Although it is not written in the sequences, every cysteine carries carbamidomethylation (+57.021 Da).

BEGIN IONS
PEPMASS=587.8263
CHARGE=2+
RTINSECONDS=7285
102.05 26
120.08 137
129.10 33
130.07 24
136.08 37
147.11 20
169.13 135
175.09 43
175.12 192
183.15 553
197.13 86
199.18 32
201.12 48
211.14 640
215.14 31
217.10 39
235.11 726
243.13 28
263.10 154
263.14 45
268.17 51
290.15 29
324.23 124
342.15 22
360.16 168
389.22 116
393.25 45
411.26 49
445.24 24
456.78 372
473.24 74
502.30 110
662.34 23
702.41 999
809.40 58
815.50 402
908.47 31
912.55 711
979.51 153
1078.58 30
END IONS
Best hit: DFPLISIVDR (high, 98%)
Elemental formula: C54H87N13O16; Backbone bonds with an ion: 7 of 9; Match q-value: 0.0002; Observed mass: 1173.638 Da; Order not fixed by the main ion series: D1-F2, I5-S6
Ion assignments:
175.12: y1
290.15: y2
389.22: y3
502.30: y4
702.41: y6
815.50: y7
912.55: y8
456.78: y8 2+
263.10: b2
360.16: b3
473.24: b4
342.15: b3-H2O
235.11: a2
445.24: a4
183.15: int(PL-CO)
201.12: int(IS)
211.14: int(PL)
324.23: int(PLI)
411.26: int(PLIS)
120.08: imm F

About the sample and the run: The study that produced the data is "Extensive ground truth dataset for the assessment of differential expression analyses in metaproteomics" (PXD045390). Enzyme: trypsin. Recorded with HCD fragmentation (instrument: Orbitrap Exploris 480).